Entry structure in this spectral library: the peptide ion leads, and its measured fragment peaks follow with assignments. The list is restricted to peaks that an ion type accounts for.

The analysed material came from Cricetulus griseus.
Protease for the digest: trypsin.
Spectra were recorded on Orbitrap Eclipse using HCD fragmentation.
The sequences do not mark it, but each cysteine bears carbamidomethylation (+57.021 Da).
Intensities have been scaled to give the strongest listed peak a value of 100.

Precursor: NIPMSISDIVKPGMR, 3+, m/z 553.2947
173.128 8 int. SI-CO
175.119 9 y1
183.112 13 int. SI-H2O
200.139 100 a2
201.104 17 int. PM-CO
201.124 7 int. SI
228.133 16 b2
229.099 11 int. PM
298.123 7 int. PMS-H2O
316.131 12 int. PMS
460.231 29 y4
477.586 36 y13(3+)
501.777 8 y9(2+)
549.313 5 y10-H2O(2+)
558.311 5 y10(2+)
588.325 14 y5
601.831 30 y11(2+)
631.276 10 int. PMSISD
667.349 18 y12(2+)
687.395 14 y6
706.868 4 y13-H2O(2+)
715.877 60 y13(2+)
800.485 10 y7
915.501 10 y8
1002.536 27 y9
1115.613 6 y10
1202.647 16 y11
How sure: near certain, 99%

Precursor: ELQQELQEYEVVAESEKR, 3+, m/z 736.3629
175.119 76 y1
215.138 93 a2
225.124 42 b2-H2O
303.214 36 y2
353.183 57 b3-H2O
371.191 40 b3
519.282 44 y4
648.329 41 y5
719.368 100 y6
725.352 49 y12-NH3(2+)
733.862 45 y12(2+)
790.408 50 y13(2+)
818.441 81 y7
854.930 49 y14(2+)
910.446 43 y15-NH3(2+)
918.956 56 y15(2+)
1046.544 56 y9
1338.674 36 y11
How sure: near certain, 99%

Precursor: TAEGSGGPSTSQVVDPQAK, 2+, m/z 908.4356
173.092 16 b2
218.148 8 y2
226.116 7 int. PQ
297.152 5 int. PQA
302.132 6 b3
329.179 3 y3-NH3
428.169 5 b5-H2O
443.260 100 y4
446.181 3 b5
485.192 8 b6-H2O
542.210 10 b7-H2O
558.286 38 y5
560.232 4 b7
628.821 6 y12(2+)
657.352 21 y6
726.296 3 b9-H2O
756.422 13 y7
757.867 3 y16(2+)
822.382 6 y17(2+)
827.343 5 b10-H2O
884.469 7 y8
899.912 6 parent-NH3(2+)
971.513 24 y9
1072.552 17 y10
1256.639 29 y12
1258.598 9 b14
1313.661 15 y13
1370.699 19 y14
1373.581 5 b15
1457.696 4 y15
1514.726 8 y16
How sure: near certain, 99%

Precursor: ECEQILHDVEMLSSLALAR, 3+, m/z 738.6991
173.129 6 int. LS-CO
175.118 9 y1
201.123 7 int. LS
246.156 6 y2
258.109 8 int. EQ
272.069 13 b2-H2O
290.081 8 b2
359.238 13 y3
366.177 5 int. LHD
401.112 6 b3-H2O
418.141 5 int. CEQ
430.277 33 y4
513.220 5 b8(2+)
529.169 8 b4-H2O
543.363 18 y5
553.754 4 b9-H2O(2+)
627.277 17 b10(2+)
630.392 37 y6
642.253 8 b5-H2O
699.419 6 y7-H2O
717.423 100 y7
721.373 6 y13(2+)
830.510 34 y8
910.420 4 b7
961.548 22 y9
963.014 10 y17(2+)
1007.427 11 b8-H2O
1072.579 4 y10-H2O
1090.587 10 y10
1106.492 11 b9-H2O
1124.505 7 b9
1235.539 26 b10-H2O
1253.545 20 b10
1366.575 11 b11-H2O
1384.589 10 b11
How sure: near certain, 99%

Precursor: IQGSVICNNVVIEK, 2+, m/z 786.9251
186.087 9 int. QG
225.122 21 b2-NH3
242.149 49 b2
258.145 12 y2-H2O
273.118 10 int. QGS
276.155 14 y2
299.171 12 b3
368.192 12 b4-H2O
386.204 8 b4
389.239 17 y3
467.263 11 b5-H2O
468.247 8 b5-NH3
488.310 23 y4
721.377 20 y13-H2O(2+)
815.463 18 y7
975.490 63 y8
1088.571 63 y9
1184.613 8 b11
1187.646 21 y10
1274.679 10 y11
1331.692 100 y12
How sure: near certain, 99%

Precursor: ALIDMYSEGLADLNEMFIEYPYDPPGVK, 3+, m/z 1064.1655
226.082 2 int. NE-H2O
233.164 5 int. FI-CO
243.134 4 int. IE
244.093 5 int. NE
261.159 4 int. FI
279.117 2 int. MF
298.212 3 b3
351.202 3 int. PPGV
357.176 3 int. LNE
375.131 2 int. NEM
376.147 8 int. PYD
390.202 4 int. FIE
400.254 6 y4
413.241 7 b4
436.726 5 y8(2+)
497.307 100 y5
518.258 6 y9(2+)
539.210 3 int. YPYD
544.279 6 b5
612.332 4 y6
707.338 9 b6
775.392 4 y7
794.374 3 b7
872.448 49 y8
905.413 2 b8-H2O
923.420 4 b8
962.431 2 b9-H2O
980.441 7 b9
1035.510 25 y9
1075.507 3 b10-H2O
1093.506 6 b10
1146.544 3 b11-H2O
1164.557 27 b11
1277.638 11 y11
1279.593 7 b12
1392.671 4 b13
1424.711 8 y12
1506.715 2 b14
1555.735 3 y13
1635.757 7 b15
1766.792 2 b16
How sure: near certain, 99%